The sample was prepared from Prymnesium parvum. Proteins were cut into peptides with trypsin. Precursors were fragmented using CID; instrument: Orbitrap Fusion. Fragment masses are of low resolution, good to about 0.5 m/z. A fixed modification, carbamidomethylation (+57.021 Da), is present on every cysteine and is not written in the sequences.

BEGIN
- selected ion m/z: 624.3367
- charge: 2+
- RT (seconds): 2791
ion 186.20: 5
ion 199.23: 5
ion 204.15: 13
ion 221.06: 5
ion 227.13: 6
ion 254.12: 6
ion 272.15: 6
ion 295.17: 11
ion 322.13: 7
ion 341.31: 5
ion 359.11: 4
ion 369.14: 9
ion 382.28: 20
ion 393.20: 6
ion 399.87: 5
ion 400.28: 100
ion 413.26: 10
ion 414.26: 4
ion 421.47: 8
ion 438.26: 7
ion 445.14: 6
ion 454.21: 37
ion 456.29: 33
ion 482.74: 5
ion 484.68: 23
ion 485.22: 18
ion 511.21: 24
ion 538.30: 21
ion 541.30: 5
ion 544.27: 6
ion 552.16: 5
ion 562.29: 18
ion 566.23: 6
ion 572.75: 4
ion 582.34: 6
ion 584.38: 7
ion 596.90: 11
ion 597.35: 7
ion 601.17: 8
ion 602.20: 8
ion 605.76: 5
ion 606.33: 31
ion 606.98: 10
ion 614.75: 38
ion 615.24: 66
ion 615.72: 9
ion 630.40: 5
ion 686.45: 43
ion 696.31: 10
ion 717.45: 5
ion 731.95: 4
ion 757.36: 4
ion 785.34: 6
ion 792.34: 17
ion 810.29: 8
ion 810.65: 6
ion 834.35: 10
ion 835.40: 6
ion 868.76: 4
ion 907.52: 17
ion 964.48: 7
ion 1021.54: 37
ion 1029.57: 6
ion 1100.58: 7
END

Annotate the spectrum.
272.15 = y2 +PR | 359.11 = y3 +S | 456.29 = y4 +P | 584.38 = y5 +Q | 810.29 = y7 +PE | 907.52 = y8 +P | 454.21 = y8²⁺ | 964.48 = y9 +G | 482.74 = y9²⁺ | 1021.54 = y10 +G | 511.21 = y10²⁺ | 227.13 = b2 +LL | 254.12 = y2-H2O | 696.31 = y6-NH3 | 199.23 = a2 | 792.34 = b8 or y7-H2O | 615.24 = precursor-H2O²⁺

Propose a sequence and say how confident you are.
1. LLGGPPEQPSPR - confident, 99%

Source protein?
RGS domain-containing protein (AB1Y20_021435, A0AB34JM30), residues 79 to 90.